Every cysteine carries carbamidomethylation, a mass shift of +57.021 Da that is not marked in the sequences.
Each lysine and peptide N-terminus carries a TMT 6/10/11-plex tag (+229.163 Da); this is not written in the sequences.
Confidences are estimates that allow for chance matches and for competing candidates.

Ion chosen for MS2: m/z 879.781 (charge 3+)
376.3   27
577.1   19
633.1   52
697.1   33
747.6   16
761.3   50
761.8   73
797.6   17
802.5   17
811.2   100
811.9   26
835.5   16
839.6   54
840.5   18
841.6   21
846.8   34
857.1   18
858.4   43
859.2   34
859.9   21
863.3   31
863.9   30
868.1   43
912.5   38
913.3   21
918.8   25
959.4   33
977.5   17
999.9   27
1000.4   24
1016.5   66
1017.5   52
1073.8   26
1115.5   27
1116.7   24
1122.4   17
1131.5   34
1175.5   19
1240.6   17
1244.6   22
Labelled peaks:
376.3 → y1
858.4 → y5
959.4 → y6
1016.5 → y7
1115.5 → y8
1244.6 → y9
863.3 → y13^2
912.5 → b6
633.1 → b9^2
697.1 → b10^2
761.8 → b11^2
918.8 → b15^2
1000.4 → b16^2
1073.8 → b17^2
1131.5 → b18^2
977.5 → y15-H2O^2
802.5 → b12-H2O^2
1122.4 → b18-H2O^2
811.2 → b12^2 or y12-H2O^2
913.3 → b6 13C
1017.5 → y7 13C
1116.7 → y8 13C
Peptide: DGYTFVSHQ[+0.9840]QEVGTGYFDK (confidence 35%); or DGYTFVSHQQ[+0.9840]EVGTGYFDK (confidence 35%); or DGYTFVSHQQEVGTGYFDK via the M+1 peak (confidence 15%); or other (confidence 15%)
Source protein: Isocitrate lyase (aceA, P0A9G6)
Protein's organism: Escherichia coli
Measured neutral mass: 2636.321 Da

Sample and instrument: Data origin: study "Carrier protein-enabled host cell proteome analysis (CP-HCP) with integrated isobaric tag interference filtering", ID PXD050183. Sample origin: Escherichia coli. Conditions of this sample: strain: DH5-alpha; material: cell lysate digest; medium: LB broth. Protease: trypsin. Data were collected with CID fragmentation on Orbitrap Fusion. The fragment scans are low resolution (about ±0.5 m/z).